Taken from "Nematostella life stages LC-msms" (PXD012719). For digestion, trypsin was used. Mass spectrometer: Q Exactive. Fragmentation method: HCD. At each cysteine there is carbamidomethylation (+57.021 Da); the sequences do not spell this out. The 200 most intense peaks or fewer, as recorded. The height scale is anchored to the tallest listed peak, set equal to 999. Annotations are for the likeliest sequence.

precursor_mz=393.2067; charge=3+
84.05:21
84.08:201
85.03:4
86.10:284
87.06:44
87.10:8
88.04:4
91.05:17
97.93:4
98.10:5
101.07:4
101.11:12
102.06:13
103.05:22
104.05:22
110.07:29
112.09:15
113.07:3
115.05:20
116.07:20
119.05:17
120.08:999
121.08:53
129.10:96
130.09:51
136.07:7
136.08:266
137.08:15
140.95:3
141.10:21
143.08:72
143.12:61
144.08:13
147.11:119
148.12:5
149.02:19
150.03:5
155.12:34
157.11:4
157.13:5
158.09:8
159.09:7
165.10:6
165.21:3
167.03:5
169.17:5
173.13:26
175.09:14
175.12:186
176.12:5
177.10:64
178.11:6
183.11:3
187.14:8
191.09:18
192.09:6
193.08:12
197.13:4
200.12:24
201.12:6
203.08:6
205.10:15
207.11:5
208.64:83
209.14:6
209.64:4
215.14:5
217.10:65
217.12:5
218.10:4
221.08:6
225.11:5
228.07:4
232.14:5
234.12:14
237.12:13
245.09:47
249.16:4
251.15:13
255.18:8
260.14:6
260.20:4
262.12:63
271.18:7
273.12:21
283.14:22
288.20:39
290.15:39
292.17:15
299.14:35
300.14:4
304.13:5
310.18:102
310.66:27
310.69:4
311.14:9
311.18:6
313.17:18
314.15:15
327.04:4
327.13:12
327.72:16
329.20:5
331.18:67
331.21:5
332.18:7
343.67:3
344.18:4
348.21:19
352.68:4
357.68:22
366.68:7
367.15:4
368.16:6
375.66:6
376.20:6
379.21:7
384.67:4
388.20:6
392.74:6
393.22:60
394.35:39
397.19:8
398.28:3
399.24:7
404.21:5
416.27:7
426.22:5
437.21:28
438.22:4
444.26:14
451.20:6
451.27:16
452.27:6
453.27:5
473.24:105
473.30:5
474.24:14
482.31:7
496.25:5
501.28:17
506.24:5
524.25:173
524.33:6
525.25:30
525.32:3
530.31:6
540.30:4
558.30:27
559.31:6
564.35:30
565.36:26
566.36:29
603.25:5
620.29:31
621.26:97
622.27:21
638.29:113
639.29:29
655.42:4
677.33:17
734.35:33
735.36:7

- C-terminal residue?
  Lysine (K).

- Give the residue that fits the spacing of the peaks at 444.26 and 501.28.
  Gap 57.02: glycine (G), residue mass 57.02.

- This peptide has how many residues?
  A total of 10 residues.

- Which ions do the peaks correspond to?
  y1 +K 147.11, y2 +Y 310.18, y3 +Y 473.24, y3++ 237.12, y4++ +F 310.66, y5 +G 677.33, y6 +G 734.35, b2 +KM 260.14, b3 +A 331.18, b4 +I 444.26, b5 +G 501.28, b5++ 251.15, b6 +G 558.30, y1-H2O 129.10, y1-NH3 130.09, y2-H2O 292.17, b3-H2O 313.17, b3-NH3 314.15, b6-H2O 540.30, a1 101.11, a4 416.27, a6 530.31, int(GG-CO) 87.06, int(GG) 115.05, int(GF-CO) 177.10, int(MA) 203.08, int(GF) 205.10, int(GGF) 262.12, int(YY-CO) 299.14, int(YY) 327.13, int(GFY) 368.16, imm. K-NH3 84.08, imm. L/I 86.10, imm. M 104.05, imm. F 120.08, imm. Y 136.08, imm. L/I 13C 87.10, imm. F 13C 121.08, imm. Y 13C 137.08, y1 13C 148.12, int(GF-CO) 13C 178.11, int(YY-CO) 13C 300.14, b3 13C 332.18, y3 13C 474.24, b6 13C 559.31, y6 13C 735.36

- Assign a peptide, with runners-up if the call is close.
  KMAIGGFYYK (confidence 99%)

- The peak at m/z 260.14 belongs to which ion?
  The signal at m/z 260.14 is annotated b2: the first 2 residues (KM), charge 1+.

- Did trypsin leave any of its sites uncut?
  1 missed, following K1.

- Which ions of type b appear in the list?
  b2, b3, b4, b5 and b6.